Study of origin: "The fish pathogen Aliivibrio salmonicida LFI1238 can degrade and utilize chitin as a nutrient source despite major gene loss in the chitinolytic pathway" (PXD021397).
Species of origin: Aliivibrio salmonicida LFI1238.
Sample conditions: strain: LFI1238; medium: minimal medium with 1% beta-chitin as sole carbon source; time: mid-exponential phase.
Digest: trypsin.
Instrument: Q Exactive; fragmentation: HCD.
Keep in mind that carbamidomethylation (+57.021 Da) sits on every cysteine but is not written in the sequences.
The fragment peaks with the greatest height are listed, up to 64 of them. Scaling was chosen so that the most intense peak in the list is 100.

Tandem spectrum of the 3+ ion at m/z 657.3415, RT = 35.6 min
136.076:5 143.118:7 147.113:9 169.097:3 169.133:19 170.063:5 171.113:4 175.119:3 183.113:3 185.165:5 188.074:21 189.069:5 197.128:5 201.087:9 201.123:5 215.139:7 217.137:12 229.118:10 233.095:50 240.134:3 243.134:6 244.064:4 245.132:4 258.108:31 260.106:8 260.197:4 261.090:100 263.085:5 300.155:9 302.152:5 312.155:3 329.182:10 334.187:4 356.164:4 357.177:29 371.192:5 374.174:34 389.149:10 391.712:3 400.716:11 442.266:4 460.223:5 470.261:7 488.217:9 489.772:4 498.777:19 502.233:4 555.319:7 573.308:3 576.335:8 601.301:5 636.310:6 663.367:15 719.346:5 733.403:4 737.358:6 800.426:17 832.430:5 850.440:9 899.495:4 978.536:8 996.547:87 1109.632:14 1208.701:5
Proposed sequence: MELMGAEVIPVHSGSATLK
Reliability: 0.99
Alternative assignments: none
Error: +0.7 ppm | Explained intensity: 79% | Protein's organism: Aliivibrio salmonicida | Precursor neutral mass: 1969.003 Da | Order not shown by the fragments: M1-E2, G5-E7, G14-T17
Identified fragments:
136.076 5 ?
143.118 7 ?
147.113 9 y1
169.097 3 ?
169.133 19 internal PV-CO
170.063 5 ?
171.113 4 ?
175.119 3 ?
183.113 3 ?
185.165 5 ?
188.074 21 ?
189.069 5 internal MG
197.128 5 internal PV
201.087 9 internal AE
201.123 5 internal EV-CO
215.139 7 internal TL
217.137 12 internal LM-CO
229.118 10 internal EV
233.095 50 a2
240.134 3 ?
243.134 6 internal EL
244.064 4 ?
245.132 4 internal LM
258.108 31 internal GAE
260.106 8 internal MGA
260.197 4 y2
261.090 100 b2
263.085 5 ?
300.155 9 internal AEV
302.152 5 internal LMG
312.155 3 ?
329.182 10 ?
334.187 4 internal PVH
356.164 4 b3-H2O
357.177 29 internal GAEV
371.192 5 ?
374.174 34 b3
389.149 10 internal MGAE
391.712 3 y8-H2O++
400.716 11 y8++
442.266 4 ?
460.223 5 ?
470.261 7 ?
488.217 9 ?
489.772 4 y10-H2O++
498.777 19 y10++
502.233 4 ?
555.319 7 y11++
573.308 3 ?
576.335 8 y6
601.301 5 ?
636.310 6 ?
663.367 15 y7
719.346 5 ?
733.403 4 y15++
737.358 6 ?
800.426 17 y8
832.430 5 ?
850.440 9 ?
899.495 4 y9
978.536 8 y10-H2O
996.547 87 y10
1109.632 14 y11
1208.701 5 y12